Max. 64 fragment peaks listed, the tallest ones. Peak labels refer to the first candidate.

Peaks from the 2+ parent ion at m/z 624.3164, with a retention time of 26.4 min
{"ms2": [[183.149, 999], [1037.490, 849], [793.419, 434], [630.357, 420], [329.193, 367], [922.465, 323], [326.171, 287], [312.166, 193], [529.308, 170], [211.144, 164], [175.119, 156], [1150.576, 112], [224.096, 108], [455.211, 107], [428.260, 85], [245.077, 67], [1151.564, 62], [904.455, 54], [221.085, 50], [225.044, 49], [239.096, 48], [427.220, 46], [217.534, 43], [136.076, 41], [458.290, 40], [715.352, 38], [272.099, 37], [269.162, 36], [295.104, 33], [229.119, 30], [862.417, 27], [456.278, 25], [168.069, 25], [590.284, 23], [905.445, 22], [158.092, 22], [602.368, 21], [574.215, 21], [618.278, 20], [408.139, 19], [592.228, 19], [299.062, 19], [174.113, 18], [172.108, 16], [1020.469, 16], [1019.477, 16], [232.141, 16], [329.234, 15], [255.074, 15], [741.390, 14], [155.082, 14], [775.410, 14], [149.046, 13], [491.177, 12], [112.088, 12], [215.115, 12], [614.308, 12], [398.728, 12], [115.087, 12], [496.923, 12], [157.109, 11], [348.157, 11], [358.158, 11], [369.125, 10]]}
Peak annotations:
175.119,y1+ +R
232.141,y2+ +G
329.193,y3+ +P
428.260,y4+ +V
529.308,y5+ +T
630.357,y6+ +T
793.419,y7+ +Y
922.465,y8+ +E
1037.490,y9+ +D
1150.576,y10+ +I
211.144,b2+ +PI
326.171,b3+ +D
455.211,b4+ +E
618.278,b5+ +Y
157.109,y1-H2O+
158.092,y1-NH3+
215.115,y2-NH3+
312.166,y3-NH3+
775.410,y7-H2O+
904.455,y8-H2O+
905.445,y8-NH3+
1019.477,y9-H2O+
1020.469,y9-NH3+
183.149,a2+
427.220,a4+
590.284,a5+
155.082,PG internal
229.119,ID internal
245.077,DE internal
358.158,IDE internal
408.139,DEY internal
112.088,immonium R-NH3
136.076,immonium Y
Sequence: PIDEYTTVPGR 99%
Calculated monoisotopic mass: 1246.6194 Da
Bond coverage: 10 of 10
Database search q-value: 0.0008
Species: Mus musculus
Observed mass: 1246.618 Da
Termini: one end was not made by the enzyme

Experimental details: In terms of species, the sample is from Mus musculus. Sample details: strain: C57BL/6; material: knee joint cartilage; health: osteoarthritis (anterior cruciate ligament transection). The protease here was trypsin. MS instrument: Q Exactive HF.